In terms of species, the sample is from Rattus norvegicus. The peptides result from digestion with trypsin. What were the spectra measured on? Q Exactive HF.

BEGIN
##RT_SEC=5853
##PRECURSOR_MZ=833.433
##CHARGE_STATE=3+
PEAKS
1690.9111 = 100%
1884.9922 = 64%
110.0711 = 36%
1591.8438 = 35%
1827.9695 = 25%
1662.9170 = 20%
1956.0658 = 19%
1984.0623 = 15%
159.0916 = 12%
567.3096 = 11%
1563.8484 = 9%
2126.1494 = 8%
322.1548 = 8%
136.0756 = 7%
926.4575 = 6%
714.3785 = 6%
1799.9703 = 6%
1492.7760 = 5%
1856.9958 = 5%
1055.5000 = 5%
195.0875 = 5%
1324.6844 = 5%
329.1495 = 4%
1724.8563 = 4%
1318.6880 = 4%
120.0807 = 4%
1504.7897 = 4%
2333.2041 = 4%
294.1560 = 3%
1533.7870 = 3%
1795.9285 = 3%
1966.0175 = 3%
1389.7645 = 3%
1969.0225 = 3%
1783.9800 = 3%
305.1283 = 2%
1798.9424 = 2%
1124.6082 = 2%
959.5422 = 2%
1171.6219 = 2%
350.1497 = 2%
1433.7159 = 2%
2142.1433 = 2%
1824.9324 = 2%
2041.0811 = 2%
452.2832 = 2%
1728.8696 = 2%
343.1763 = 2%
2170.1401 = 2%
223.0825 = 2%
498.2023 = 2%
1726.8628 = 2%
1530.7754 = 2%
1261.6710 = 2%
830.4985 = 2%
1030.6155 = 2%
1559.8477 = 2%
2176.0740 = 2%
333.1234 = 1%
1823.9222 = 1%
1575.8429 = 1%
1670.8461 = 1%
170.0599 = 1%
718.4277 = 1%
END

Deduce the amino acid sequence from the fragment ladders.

Taking the precursor at m/z 833.433 with its charge of 3+, we get a neutral mass of 2497.277 Da.

b series from the N-terminal end, starting value H+ (1.007):
b1 452.2832: +451.2759 = F with the terminal +304.21
b2 567.3096: +115.0264 = D
b3 714.3785: +147.0689 = F
b5 926.4575: +212.0790 = a gap (could be D + P, in either order)
b6 1055.5000: +129.0425 = E
b8 1324.6844: +269.1844 = a gap (could be L/I + R, in either order)
b10 1492.7760: +168.0916 = a gap (could be A + P, in either order)
b11 1591.8438: +99.0678 = V
b12 1690.9111: +99.0673 = V
b13 1827.9695: +137.0584 = H
b14 1884.9922: +57.0227 = G
b15 1984.0623: +99.0701 = V
b16 2170.1401: +186.0778 = W
b17 2333.2041: +163.0640 = Y
Taking water and the last b ion from MH+ leaves 147.07 = F

So far the sequence reads (+304.21)-FDF[gap 212.0790]E[gap 269.1844][gap 168.0916]VVHGVWYF, with masses in place of the unread parts.

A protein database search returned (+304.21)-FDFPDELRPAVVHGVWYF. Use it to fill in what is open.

The gap of 212.0790 is PD, calculated 212.080.
The gap of 269.1844 is LR, calculated 269.185.
The gap of 168.0916 is PA, calculated 168.090.
Peptide mass: 2497.276 Da (calculated).

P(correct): 0.99
Annotation: H immonium at 110.07; F immonium at 120.08; Y immonium at 136.08; W immonium at 159.09; HG internal at 195.09; VHG internal at 294.16; WY-28 internal at 322.15; y2 at 329.15; GVW internal at 343.18; WY internal at 350.15; b1 at 452.28; b2 at 567.31; b3 at 714.38; b5 at 926.46; b6 at 1055.50; b8 at 1324.68; b10 at 1492.78; a11 at 1563.85; b11 at 1591.84; a12 at 1662.92; y14-17 at 1670.85; b12 at 1690.91; a13 at 1799.97; b13 at 1827.97; a14 at 1857.00; b14 at 1884.99; a15 at 1956.07; b15 at 1984.06; a16 at 2142.14; b16 at 2170.14; b17 at 2333.20